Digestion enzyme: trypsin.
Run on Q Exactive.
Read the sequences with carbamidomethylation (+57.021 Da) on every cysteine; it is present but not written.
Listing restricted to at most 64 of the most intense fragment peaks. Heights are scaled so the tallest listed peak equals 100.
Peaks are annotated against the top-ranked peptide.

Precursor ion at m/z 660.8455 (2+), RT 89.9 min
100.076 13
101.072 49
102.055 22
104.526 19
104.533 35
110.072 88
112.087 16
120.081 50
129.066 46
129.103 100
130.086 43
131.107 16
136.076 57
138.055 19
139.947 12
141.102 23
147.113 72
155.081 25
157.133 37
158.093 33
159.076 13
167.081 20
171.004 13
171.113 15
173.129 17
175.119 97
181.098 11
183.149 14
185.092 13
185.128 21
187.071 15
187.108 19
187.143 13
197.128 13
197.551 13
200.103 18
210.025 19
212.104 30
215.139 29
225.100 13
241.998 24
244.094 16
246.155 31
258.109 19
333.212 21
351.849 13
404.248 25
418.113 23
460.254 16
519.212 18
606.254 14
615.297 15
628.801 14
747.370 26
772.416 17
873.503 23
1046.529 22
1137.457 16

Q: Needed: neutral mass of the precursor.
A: 1319.676 Da, obtained as 2 × (m/z − 1.00728).

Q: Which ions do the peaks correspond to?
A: 147.113 is y1 +K; 333.212 is y3 +SV; 404.248 is y4 +A; 873.503 is y8; 129.066 is b2 +AG; 200.103 is b3 +A; 129.103 is y1-H2O; 130.086 is y1-NH3; 101.072 is a2; 102.055 is imm. E

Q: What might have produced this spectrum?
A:
#1 AGATM[Oxidation]QEIVASVK 0.99

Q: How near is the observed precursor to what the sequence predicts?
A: The calculated m/z comes out at 660.8450, for an error of +0.7 ppm.

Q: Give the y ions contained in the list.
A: y1, y3, y4 and y8.

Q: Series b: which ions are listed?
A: b2 and b3.